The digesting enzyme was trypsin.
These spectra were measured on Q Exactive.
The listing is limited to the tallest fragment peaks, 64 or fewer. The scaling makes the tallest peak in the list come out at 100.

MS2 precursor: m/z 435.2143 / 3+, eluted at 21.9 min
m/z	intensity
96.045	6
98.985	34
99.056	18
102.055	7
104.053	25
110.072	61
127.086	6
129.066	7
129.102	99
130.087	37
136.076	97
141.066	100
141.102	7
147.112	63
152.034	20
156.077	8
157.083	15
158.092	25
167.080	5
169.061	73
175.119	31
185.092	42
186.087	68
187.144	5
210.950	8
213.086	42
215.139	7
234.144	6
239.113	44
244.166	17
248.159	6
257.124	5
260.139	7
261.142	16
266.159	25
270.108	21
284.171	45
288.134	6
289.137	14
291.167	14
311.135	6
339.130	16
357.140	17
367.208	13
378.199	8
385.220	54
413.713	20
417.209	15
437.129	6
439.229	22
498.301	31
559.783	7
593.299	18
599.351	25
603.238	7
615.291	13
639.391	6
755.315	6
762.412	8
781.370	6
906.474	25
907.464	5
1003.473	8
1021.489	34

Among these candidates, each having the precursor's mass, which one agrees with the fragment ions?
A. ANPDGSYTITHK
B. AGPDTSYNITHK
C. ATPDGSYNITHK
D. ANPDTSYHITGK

Chosen: A (ANPDGSYTITHK). Per candidate, the matched b and y ions number 10 for A, 5 for B, 4 for C and 5 for D.

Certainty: 99%
Explained peaks: 147.112 y1, 284.171 y2, 385.220 y3, 498.301 y4, 599.351 y5, 762.412 y6, 906.474 y8, 1021.489 y9, 559.783 y10²⁺, 186.087 b2, 129.102 y1-H2O, 130.087 y1-NH3, 266.159 y2-H2O, 367.208 y3-H2O, 1003.473 y9-H2O, 169.061 b2-NH3, 158.092 a2, 185.092 int. PD-CO, 187.144 int. TI-CO, 213.086 int. PD, 215.139 int. TI, 239.113 int. TH, 270.108 int. PDG, 357.140 int. PDGS, 378.199 int. YTI, 110.072 immonium H, 136.076 immonium Y